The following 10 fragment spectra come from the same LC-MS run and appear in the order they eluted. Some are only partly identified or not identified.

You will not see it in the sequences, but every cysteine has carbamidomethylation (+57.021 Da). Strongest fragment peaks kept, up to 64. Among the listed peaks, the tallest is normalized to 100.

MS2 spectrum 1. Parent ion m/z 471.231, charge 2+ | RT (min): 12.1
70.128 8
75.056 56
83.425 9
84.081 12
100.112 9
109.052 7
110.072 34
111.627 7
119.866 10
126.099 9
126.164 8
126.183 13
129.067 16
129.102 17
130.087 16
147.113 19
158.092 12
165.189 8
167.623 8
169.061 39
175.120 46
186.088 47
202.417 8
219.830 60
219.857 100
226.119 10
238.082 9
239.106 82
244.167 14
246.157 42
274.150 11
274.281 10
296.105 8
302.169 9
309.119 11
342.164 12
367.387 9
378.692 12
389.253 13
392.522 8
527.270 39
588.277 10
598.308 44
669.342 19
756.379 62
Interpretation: GQSAASQHR (95%)
PTMs: none
Matched intensity: 35%
Bonds covered: 5 of 8
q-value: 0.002
Order taken from the database: G1-Q2, S6-H8
Assignments:
- 110.072: imm(H)
- 158.092: a2
- 169.061: b2-NH3
- 175.120: y1
- 186.088: b2
- 378.692: y7++
- 527.270: y4
- 598.308: y5
- 669.342: y6
- 756.379: y7

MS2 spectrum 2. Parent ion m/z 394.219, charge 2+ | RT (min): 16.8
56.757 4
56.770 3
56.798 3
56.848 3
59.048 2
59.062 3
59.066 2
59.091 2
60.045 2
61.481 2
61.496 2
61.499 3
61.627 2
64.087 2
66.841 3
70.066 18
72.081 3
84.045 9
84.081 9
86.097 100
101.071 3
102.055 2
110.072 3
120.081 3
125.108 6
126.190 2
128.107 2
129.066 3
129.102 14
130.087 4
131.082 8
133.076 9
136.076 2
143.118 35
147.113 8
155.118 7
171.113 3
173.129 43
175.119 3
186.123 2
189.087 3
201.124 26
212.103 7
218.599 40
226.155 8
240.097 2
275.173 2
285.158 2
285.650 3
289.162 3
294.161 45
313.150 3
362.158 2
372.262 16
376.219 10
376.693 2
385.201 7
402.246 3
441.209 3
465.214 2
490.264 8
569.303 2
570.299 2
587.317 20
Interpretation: LSPNTQK (80%)
Assignments:
- 60.045: imm(S)
- 70.066: imm(P)
- 84.045: imm(Q-NH3)
- 84.081: imm(K-NH3)
- 86.097: imm(L/I)
- 101.071: imm(Q)
- 129.102: y1-H2O
- 130.087: y1-NH3
- 147.113: y1
- 173.129: a2
- 201.124: b2
- 212.103: internal-PN
- 275.173: y2
- 285.158: y5-H2O++
- 285.650: y5-NH3++
- 294.161: y5++
- 313.150: internal-PNT
- 376.219: y3
- 441.209: internal-PNTQ
- 490.264: y4
- 569.303: y5-H2O
- 587.317: y5

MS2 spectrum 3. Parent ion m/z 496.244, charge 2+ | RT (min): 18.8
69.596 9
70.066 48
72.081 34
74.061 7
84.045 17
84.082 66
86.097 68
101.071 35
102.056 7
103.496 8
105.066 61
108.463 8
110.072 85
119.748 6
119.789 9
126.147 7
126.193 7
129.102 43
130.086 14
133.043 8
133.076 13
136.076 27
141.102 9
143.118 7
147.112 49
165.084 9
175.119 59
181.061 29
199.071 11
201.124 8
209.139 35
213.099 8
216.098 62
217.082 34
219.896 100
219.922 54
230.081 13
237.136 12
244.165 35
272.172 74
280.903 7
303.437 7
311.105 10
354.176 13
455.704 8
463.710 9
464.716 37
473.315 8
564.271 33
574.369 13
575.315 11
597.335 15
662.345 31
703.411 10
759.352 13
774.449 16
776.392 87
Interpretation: SQNSSEALR (75%)
Assignments:
- 84.045: imm(E-H2O)
- 86.097: imm(L/I)
- 101.071: imm(Q)
- 102.056: imm(E)
- 175.119: y1
- 199.071: b2-NH3
- 216.098: b2
- 575.315: y5
- 662.345: y6
- 776.392: y7

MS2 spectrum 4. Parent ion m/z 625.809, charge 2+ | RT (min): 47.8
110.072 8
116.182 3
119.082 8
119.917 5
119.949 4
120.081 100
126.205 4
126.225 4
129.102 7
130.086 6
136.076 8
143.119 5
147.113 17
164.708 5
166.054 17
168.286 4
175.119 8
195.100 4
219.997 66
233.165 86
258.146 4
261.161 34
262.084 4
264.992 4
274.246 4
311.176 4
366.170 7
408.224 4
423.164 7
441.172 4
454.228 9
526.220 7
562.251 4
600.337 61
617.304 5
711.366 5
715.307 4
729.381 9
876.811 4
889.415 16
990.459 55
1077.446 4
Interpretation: FLTCEPNLEK (95%)
PTMs: only the fixed ones
Matched intensity: 66%
Bonds covered: 5 of 9
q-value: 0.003
Order taken from the database: F1-L2, P6-E9
Assignments:
- 120.081: imm(F)
- 129.102: y1-H2O
- 130.086: y1-NH3
- 147.113: y1
- 233.165: a2
- 258.146: y2-H2O
- 261.161: b2
- 262.084: internal-TC
- 454.228: internal-EPNL
- 600.337: y5
- 711.366: y6-H2O
- 729.381: y6
- 889.415: y7
- 990.459: y8

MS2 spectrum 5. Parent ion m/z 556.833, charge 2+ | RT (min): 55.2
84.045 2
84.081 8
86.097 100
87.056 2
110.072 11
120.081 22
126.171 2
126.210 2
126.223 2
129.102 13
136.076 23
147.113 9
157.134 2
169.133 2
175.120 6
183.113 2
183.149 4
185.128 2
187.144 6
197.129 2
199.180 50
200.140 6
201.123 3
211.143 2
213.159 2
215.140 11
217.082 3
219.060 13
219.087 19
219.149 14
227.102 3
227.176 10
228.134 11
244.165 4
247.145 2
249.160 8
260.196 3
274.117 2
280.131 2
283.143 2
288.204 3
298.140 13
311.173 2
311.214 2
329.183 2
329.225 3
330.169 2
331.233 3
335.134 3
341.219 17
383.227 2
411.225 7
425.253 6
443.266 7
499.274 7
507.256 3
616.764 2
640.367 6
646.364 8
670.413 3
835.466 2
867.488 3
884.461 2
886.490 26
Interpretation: LISEIPEALK (45%)
Assignments:
- 84.045: imm(E-H2O)
- 84.081: imm(K-NH3)
- 86.097: imm(L/I)
- 129.102: y1-H2O
- 147.113: y1
- 199.180: a2
- 227.176: b2
- 260.196: y2
- 280.131: internal-PEA-H2O
- 298.140: internal-PEA
- 330.169: internal-ISE
- 331.233: y3
- 411.225: internal-IPEA
- 670.413: y6
- 886.490: y8

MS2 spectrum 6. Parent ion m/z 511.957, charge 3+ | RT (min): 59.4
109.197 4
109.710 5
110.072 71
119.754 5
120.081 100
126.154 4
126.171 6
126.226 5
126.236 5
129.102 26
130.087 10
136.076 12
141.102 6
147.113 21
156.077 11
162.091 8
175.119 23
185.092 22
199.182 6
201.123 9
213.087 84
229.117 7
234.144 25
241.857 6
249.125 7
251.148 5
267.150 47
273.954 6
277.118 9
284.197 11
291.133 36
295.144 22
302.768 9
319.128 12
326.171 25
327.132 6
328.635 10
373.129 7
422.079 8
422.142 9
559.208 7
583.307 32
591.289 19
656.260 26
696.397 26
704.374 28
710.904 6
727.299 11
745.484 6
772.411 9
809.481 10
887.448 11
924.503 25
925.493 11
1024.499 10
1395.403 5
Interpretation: LGLLLHDCIQVPR (75%)
Assignments:
- 110.072: imm(H)
- 175.119: y1
- 284.197: b3
- 772.411: y6
- 887.448: y7
- 1024.499: y8

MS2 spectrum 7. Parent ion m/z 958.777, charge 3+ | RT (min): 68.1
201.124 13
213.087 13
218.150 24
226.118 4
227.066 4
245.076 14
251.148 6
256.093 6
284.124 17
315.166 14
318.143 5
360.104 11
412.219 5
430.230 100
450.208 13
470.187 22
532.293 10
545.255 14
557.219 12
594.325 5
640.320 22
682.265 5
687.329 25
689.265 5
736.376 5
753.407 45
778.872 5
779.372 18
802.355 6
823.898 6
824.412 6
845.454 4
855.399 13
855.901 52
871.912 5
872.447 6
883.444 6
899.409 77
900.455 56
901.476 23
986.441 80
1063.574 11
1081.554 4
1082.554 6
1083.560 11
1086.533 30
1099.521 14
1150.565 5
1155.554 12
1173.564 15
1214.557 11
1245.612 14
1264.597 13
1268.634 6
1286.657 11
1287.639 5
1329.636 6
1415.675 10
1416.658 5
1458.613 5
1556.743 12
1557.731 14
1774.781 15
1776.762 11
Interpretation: not identified

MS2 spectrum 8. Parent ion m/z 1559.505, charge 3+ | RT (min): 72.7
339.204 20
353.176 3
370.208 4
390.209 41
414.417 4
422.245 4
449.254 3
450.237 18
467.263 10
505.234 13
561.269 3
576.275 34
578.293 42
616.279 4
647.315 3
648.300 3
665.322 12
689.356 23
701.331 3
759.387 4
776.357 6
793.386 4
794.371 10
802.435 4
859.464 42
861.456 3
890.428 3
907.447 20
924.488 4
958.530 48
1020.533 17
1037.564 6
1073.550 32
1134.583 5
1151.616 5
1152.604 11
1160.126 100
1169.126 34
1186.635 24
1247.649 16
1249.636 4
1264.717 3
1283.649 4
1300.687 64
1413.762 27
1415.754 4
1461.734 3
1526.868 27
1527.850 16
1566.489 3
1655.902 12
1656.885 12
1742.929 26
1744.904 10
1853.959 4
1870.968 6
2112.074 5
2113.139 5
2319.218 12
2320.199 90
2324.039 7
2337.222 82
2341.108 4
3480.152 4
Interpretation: unidentified

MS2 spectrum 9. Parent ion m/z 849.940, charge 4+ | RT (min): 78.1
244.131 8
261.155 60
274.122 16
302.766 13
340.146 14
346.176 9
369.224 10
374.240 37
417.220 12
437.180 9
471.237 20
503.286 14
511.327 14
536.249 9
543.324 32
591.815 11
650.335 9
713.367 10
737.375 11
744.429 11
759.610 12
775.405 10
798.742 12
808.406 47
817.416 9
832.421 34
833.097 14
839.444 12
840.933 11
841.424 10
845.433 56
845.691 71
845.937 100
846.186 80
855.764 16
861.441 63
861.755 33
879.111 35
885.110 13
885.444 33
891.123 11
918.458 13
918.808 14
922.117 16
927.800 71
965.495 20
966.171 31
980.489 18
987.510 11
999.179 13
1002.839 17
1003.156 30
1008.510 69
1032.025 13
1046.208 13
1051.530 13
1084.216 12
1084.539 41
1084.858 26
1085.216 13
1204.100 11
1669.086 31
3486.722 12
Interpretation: unknown

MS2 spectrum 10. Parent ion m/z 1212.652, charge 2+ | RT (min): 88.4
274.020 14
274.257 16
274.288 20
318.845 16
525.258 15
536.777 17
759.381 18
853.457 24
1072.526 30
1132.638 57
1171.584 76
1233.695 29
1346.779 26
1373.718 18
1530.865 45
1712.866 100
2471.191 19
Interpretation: no peptide assigned

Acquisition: The sample was sourced from Drosophila melanogaster. Recorded for this sample: material: flight muscle. Digestion enzyme: trypsin. Mass spectrometer Q Exactive HF, fragmentation HCD.